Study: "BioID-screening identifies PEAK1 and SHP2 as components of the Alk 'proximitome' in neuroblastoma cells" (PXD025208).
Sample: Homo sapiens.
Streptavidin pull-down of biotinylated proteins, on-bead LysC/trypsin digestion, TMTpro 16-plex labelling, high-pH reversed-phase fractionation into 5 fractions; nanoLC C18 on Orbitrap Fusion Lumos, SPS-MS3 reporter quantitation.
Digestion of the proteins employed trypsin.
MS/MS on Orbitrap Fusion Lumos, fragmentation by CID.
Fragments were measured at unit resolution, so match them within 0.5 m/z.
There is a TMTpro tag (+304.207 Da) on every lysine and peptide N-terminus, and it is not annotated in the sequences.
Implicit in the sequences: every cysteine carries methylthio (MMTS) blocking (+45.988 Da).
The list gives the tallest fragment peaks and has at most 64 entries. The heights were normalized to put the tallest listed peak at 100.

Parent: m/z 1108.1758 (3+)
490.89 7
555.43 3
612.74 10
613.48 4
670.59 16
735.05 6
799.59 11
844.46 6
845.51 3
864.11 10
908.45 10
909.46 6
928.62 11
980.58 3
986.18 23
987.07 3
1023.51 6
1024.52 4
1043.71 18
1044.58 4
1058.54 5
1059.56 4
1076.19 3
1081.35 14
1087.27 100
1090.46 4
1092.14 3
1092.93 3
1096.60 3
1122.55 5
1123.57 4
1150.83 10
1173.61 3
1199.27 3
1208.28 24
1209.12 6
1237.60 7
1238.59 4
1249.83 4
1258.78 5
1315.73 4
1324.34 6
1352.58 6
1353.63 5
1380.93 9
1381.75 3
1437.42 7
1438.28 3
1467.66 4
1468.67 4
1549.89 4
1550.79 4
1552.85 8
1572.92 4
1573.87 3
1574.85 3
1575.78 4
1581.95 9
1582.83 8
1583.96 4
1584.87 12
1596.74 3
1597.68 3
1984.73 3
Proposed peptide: QKDEDDEEEEDDDVDTMLIM(ox)QR
Est. probability: 85%
Competing matches: QKDEDDEEEEDDDVDTM(ox)LIMQR (prob. 10%)
Localization is not certain.
PTMs: oxidation on M20
Calculated mass: 3321.4998 Da
Precursor error: +1.7 ppm
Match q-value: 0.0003
Source protein: Afadin (AFDN, P55196)
Species: Homo sapiens
Measured neutral mass: 3321.506 Da
Peak assignments for the first candidate:
1208.28 b15(2+)
986.18 b11(2+)
1043.71 b12(2+)
670.59 b6(2+)
799.59 b8(2+)
928.62 b10(2+)
1150.83 b14(2+)
864.11 b9(2+)
612.74 b5(2+)
908.45 y7
1380.93 b18(2+)
1237.60 y10
490.89 b3(2+)
1324.34 b17(2+)
1352.58 y11
1023.51 y8
909.46 y7+i
1258.78 b16(2+)
1122.55 y9
1353.63 y11+i
1238.59 y10+i
1123.57 y9+i
1024.52 y8+i
1468.67 b7
1467.66 y12
555.43 b4(2+)
1597.68 b8
980.58 b3
1596.74 y13